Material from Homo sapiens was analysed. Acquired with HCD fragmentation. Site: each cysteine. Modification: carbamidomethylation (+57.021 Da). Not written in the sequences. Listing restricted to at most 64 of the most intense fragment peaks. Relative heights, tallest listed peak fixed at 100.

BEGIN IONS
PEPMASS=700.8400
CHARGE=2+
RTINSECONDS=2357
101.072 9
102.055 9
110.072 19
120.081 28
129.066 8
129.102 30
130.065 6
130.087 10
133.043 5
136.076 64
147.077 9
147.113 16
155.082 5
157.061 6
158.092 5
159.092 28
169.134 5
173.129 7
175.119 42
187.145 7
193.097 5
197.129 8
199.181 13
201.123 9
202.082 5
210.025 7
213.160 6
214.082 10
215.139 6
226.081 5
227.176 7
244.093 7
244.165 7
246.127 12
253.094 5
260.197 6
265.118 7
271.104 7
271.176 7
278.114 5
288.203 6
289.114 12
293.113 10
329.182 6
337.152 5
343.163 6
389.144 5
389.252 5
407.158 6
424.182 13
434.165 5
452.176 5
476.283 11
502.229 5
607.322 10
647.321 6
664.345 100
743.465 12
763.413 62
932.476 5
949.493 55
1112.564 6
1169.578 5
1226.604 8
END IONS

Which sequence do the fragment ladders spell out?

The precursor ion (m/z 700.8400, charge 2+) has a neutral mass of 1399.665 Da.

From a start of water plus a proton (19.018), the y ions read from the C-terminal end:
y1 175.119: +156.101 = R
y2 288.203: +113.084 = L/I
y3 389.252: +101.049 = T
y4 476.283: +87.031 = S
y5 607.322: +131.039 = M
y6 664.345: +57.023 = G
y7 763.413: +99.068 = V
y8 949.493: +186.080 = W
y9 1112.564: +163.071 = Y
y10 1169.578: +57.014 = G
y11 1226.604: +57.026 = G
From the end of the y ladder to the whole peptide (MH+): 174.07 = possibly S + S

b ladder, starting at 1.007 for a proton, read from the N-terminus:
b(n) 289.114: +288.107 = a gap that may be C(+57.02) + K, or C(+57.02) + Q (this step gives no order)
b(n) 452.176: +163.062 = Y

These steps get as far as {174.07}GGYWVGMSTLR, leaving the gaps open. Read L as L or I.

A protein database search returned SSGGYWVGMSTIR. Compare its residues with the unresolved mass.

174.07: SS, 174.064 by calculation
The whole peptide comes to 1399.655 Da, against 1399.665 measured.

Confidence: 90%
What each peak is: 136.076 [imm Y], 147.077 [a2+], 157.061 [b2-H2O+], 158.092 [y1-NH3+], 159.092 [imm W], 175.119 [y1+], 187.145 [int. TI-CO], 197.129 [int. TI-H2O], 202.082 [int. SGG], 214.082 [b3-H2O+], 215.139 [int. TI], 271.104 [b4-H2O+], 271.176 [y2-NH3+], 278.114 [int. GGY], 288.203 [y2+], 289.114 [b4+], 389.252 [y3+], 424.182 [a5+], 434.165 [b5-H2O+], 452.176 [b5+], 476.283 [y4+], 607.322 [y5+], 647.321 [y6-NH3+], 664.345 [y6+], 763.413 [y7+], 932.476 [y8-NH3+], 949.493 [y8+], 1112.564 [y9+], 1169.578 [y10+], 1226.604 [y11+]